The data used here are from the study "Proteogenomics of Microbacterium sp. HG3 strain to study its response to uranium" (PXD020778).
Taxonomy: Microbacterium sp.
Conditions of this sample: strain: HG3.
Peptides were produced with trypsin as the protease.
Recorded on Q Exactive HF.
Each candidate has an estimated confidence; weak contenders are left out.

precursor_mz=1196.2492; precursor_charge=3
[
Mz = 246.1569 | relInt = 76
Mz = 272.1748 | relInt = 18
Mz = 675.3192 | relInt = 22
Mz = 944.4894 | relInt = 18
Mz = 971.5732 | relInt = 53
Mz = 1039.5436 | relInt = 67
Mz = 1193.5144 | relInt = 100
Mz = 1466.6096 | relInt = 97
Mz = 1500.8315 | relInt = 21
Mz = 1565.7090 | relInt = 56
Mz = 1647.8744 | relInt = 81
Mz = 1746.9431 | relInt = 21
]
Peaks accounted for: {"y2": 246.1569, "y6": 675.3192, "y10": 1193.5144, "y13": 1466.6096, "y14": 1565.7090, "b10": 1039.5436}
Possible sequences: {"IGVLDQADNLPDDLTISAAVVGDTPEYEWAGDAR": "60%", "none of these": "40%"}
Neutral mass: 3585.726 Da